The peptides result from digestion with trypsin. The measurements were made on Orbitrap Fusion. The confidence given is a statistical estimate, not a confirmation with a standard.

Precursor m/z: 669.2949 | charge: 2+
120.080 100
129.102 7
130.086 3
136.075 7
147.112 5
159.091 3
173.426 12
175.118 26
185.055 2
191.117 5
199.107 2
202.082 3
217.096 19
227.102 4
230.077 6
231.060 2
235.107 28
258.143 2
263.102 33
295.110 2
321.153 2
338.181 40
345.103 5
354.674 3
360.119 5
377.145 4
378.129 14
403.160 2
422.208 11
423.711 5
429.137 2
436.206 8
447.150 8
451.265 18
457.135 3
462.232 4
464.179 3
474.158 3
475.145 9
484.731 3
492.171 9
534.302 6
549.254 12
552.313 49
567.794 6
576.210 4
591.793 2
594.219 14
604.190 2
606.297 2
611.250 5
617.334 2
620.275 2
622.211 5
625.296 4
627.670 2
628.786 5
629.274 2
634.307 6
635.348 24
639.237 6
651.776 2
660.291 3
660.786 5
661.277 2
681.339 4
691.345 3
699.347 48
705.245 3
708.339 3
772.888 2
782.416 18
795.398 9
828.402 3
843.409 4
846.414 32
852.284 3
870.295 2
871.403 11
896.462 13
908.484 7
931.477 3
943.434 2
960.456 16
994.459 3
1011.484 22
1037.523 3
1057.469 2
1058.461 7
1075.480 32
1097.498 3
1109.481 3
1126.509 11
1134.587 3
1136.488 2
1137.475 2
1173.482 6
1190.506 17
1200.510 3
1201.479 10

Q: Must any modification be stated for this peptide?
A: Yes, it bears oxidation on M6.

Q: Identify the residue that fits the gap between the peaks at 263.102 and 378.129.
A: With a residue mass of 115.027, aspartate (D) matches the gap of 115.027.

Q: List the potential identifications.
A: FDDNFM[+15.9949]TLYR
Match confidence: secure
Other possibilities: none

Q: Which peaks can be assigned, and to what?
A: 120.080 [imm F] | 136.075 [imm Y] | 175.118 [y1] | 202.082 [internal DN-CO] | 230.077 [internal DN] | 231.060 [internal DD] | 235.107 [a2] | 263.102 [b2] | 295.110 [internal FM[+15.9949]] | 321.153 [y2-NH3] | 338.181 [y2] | 345.103 [internal DDN] | 360.119 [b3-H2O] | 377.145 [internal DNF] | 378.129 [b3] | 423.711 [y6²⁺] | 451.265 [y3] | 464.179 [a4] | 474.158 [b4-H2O] | 475.145 [b4-NH3] | 492.171 [b4] | 534.302 [y4-H2O] | 552.313 [y4] | 622.211 [b5-NH3] | 635.348 [y5-CH4SO] | 639.237 [b5] | 660.291 [precursor-H2O²⁺] | 660.786 [precursor-NH3²⁺] | 681.339 [y5-H2O] | 699.347 [y5] | 782.416 [y6-CH4SO] | 828.402 [y6-H2O] | 846.414 [y6] | 870.295 [b7-NH3] | 896.462 [y7-CH4SO] | 943.434 [y7-NH3] | 960.456 [y7] | 1011.484 [y8-CH4SO] | 1057.469 [y8-H2O] | 1058.461 [y8-NH3] | 1075.480 [y8] | 1126.509 [y9-CH4SO] | 1173.482 [y9-NH3] | 1190.506 [y9]